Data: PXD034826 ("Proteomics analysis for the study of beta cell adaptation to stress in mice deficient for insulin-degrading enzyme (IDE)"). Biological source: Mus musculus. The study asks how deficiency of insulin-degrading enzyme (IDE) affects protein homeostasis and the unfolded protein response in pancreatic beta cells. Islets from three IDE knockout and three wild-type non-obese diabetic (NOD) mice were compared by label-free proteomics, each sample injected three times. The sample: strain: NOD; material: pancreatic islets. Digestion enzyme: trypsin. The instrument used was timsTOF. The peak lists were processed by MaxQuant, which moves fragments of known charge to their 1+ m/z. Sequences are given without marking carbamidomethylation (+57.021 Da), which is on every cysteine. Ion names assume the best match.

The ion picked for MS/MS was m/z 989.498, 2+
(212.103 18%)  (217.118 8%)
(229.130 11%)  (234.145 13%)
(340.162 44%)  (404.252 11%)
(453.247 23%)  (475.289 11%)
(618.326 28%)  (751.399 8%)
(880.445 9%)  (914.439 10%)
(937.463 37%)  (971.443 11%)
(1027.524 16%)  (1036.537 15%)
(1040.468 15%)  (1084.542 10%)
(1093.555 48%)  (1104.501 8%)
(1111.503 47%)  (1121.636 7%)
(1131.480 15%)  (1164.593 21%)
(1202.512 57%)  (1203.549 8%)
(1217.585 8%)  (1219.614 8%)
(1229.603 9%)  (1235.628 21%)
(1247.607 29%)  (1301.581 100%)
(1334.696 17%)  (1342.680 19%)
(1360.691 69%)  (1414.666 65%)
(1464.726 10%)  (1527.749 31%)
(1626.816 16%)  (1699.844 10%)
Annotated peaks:
| m/z | ion |
|---|---|
| 618.326 | y5 |
| 914.439 | b8 |
| 1027.524 | b9 |
| 1084.542 | b10 |
| 1247.607 | b11 |
| 1360.691 | b12 |
| 1699.844 | b15 |
| 1229.603 | b11-H2O |
| 1342.680 | b12-H2O |
| 1219.614 | a11 |
| 340.162 | PNQ internal |
| 453.247 | LPNQ internal |
Putative IDs:
1. EAQTSFLHLGYLPNQLF, medium, 80%
Precursor neutral mass: 1976.981 Da